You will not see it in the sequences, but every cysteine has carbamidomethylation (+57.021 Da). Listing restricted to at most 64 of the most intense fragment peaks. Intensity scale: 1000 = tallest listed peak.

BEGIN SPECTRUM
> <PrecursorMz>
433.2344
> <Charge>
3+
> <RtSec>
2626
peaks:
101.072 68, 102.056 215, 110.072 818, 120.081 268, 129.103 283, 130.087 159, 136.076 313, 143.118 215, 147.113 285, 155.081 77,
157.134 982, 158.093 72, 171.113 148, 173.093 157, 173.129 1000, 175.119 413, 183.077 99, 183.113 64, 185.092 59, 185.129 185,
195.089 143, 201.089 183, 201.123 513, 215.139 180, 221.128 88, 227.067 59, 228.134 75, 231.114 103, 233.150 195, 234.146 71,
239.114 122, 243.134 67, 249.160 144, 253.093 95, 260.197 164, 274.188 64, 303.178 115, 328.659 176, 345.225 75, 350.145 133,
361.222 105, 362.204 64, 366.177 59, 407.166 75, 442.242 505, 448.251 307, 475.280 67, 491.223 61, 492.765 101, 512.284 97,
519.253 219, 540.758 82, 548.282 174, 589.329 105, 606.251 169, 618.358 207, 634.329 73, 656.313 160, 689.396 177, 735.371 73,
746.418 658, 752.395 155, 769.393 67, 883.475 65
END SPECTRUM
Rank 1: ALETHGAGLSSVR 99%
Elemental formula: C54H92N18O19; Mass error: +2.1 ppm; Bond coverage: 10 of 12; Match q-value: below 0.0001; Protein: Aminotransferase class I/classII large domain-containing protein (CELE_T25B9.1, Q22768); Observed mass: 1296.681 Da; Stretches of unproven order: A1-L2, G8-L9
Explained peaks: 102.056 (E immonium), 110.072 (H immonium), 157.134 (a2), 158.093 (y1-NH3), 175.119 (y1), 185.129 (b2), 274.188 (y2), 361.222 (y3), 442.242 (y9++), 448.251 (y4), 492.765 (y10++), 548.282 (y11-H2O++), 618.358 (y6), 689.396 (y7), 746.418 (y8), 883.475 (y9)

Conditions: Species listed for the study: Caenorhabditis elegans and Homo sapiens. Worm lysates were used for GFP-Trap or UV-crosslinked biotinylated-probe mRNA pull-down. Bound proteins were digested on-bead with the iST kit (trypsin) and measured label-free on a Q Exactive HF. The proteins were cleaved with trypsin. Mass spectrometer Q Exactive HF, fragmentation HCD.